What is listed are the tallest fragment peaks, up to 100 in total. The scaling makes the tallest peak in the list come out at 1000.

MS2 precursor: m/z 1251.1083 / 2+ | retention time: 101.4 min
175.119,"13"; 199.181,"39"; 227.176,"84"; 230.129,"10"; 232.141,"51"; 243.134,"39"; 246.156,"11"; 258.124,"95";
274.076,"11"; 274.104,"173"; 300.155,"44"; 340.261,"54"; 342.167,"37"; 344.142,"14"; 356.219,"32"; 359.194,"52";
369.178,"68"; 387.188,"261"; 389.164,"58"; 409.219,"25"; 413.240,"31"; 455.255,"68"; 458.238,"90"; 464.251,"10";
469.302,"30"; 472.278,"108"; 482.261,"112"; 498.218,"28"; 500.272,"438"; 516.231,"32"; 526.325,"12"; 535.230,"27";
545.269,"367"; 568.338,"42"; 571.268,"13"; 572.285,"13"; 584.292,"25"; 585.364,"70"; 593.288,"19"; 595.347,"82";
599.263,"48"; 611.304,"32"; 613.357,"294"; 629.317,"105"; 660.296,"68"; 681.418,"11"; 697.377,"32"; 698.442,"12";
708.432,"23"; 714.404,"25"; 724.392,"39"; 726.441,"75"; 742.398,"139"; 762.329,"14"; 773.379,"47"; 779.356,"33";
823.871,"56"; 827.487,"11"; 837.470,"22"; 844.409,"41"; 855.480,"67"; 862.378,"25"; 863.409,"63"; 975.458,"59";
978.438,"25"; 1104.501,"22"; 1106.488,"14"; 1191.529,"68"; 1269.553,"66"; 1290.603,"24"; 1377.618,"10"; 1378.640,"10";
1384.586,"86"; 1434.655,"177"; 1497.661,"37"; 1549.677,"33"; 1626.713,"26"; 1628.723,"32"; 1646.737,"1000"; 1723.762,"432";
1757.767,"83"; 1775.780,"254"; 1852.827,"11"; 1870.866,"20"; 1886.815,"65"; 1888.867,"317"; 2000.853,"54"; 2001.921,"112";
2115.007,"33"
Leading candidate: SGEILILEPDGSVSEMALDSPEGR
P(correct): 0.99
Matched intensity: 70% | Bond coverage: 18 of 23 | Protein: Uncharacterized 26.9 kDa protein in nqo8 5'region (P29910) | Position in protein: 61-84 | Protein's organism: Paracoccus denitrificans | Precursor neutral mass: 2500.202 Da
Marked peaks: y16+ 1646.737, b5+ 500.272, y5+ 545.269, y18+ 1888.867, b6+ 613.357, b4+ 387.188, y17+ 1775.780, y14+ 1434.655, b3+ 274.104, b5-H2O+ 482.261, a5+ 472.278, y4+ 458.238, IL internal 227.176, y17-H2O+ 1757.767, b6-H2O+ 595.347, b7+ 726.441, a6+ 585.364, y6+ 660.296, y11+ 1191.529, b4-H2O+ 369.178, b8+ 855.480, y9+ 975.458, y16++ 823.871, ILI internal 340.261, a4+ 359.194, y2+ 232.141, y7+ 773.379, GEI internal 300.155, IL-CO internal 199.181, EI internal 243.134, y15+ 1549.677, y16-H2O+ 1628.723, EIL internal 356.219, GEIL internal 413.240, EILI internal 469.302, y12+ 1290.603, b7-H2O+ 708.432, b8-H2O+ 837.470, y10+ 1104.501, y18-H2O+ 1870.866, y1+ 175.119, a7+ 698.442, a8+ 827.487

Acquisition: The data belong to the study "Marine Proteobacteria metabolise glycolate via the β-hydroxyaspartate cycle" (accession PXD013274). In terms of species, the sample is from Paracoccus denitrificans PD1222. Recorded for this sample: strain: PD1222; material: cells; time: mid-exponential phase; extract: SDS lysate, tryptic peptides (SP3). Peptides were generated by digestion with trypsin. Mass spectrometer: Q Exactive.